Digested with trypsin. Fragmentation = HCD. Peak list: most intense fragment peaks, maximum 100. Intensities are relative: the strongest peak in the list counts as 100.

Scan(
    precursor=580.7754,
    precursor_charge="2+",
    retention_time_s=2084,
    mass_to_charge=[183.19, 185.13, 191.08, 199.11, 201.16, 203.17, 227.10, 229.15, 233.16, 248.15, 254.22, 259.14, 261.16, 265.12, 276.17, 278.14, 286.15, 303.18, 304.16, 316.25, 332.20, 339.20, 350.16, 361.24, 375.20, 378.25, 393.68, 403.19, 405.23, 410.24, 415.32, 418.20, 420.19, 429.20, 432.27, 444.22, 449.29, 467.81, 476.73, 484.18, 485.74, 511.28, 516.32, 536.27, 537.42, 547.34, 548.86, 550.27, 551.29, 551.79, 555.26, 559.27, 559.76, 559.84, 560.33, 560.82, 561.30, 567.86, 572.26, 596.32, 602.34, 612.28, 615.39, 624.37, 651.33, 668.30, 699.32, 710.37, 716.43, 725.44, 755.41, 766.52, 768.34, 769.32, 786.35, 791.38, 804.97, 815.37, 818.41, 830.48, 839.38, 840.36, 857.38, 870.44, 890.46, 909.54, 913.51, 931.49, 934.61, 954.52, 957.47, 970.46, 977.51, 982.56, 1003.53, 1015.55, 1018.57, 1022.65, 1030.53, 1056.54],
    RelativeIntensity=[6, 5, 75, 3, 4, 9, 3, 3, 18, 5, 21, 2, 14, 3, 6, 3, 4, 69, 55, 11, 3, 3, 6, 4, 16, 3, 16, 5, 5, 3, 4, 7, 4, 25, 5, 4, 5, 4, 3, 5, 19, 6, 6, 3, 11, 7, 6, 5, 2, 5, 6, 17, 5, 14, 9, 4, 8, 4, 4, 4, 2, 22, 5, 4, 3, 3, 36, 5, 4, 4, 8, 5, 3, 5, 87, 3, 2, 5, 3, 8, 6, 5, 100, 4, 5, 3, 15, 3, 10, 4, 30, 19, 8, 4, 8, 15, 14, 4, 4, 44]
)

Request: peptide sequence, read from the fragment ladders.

Neutral precursor mass: 1159.536 Da, from m/z 580.7754 at charge 2+.

In the y series, reading runs from the C-terminus and begins at water plus a proton (19.018):
y2 303.18: +284.16 = a gap that could be Q + R
y3 418.20: +115.02 = D
y4 555.26: +137.06 = H
y5 612.28: +57.02 = G
y6 699.32: +87.04 = S
y7 786.35: +87.03 = S
y8 857.38: +71.03 = A
y9 970.46: +113.08 = L/I
What is left from the last y ion to MH+: 190.08 = F with the terminal +43.01

b series, read from the N-terminus, starting from a proton (1.007):
b1 191.08: +190.07 = F with the terminal +43.01
b2 304.16: +113.08 = L/I
b3 375.20: +71.04 = A

Result: [+43.0058]-FLASSGHD[284.16 Da], incomplete where a mass is shown. L = Leu or Ile.

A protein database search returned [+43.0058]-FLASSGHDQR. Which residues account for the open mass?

- QR: calculated 284.160, observed 284.16
The whole peptide comes to 1159.537 Da, against 1159.536 measured.

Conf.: 0.99
Annotated peaks:
857.38	y8
786.35	y7
191.08	b1
303.18	y2
304.16	b2
699.32	y6
429.20	y8^2+
612.28	y5
485.74	y9^2+
970.46	y9
393.68	y7^2+
375.20	b3
418.20	y3
839.38	y8-H2O
555.26	y4
276.17	a2
350.16	y6^2+
185.13	int. LA
840.36	b8-H2O
769.32	y7-NH3
572.26	prec-NH3^2+
444.22	b4-H2O
420.19	y8-H2O^2+
768.34	y7-H2O
476.73	y9-H2O^2+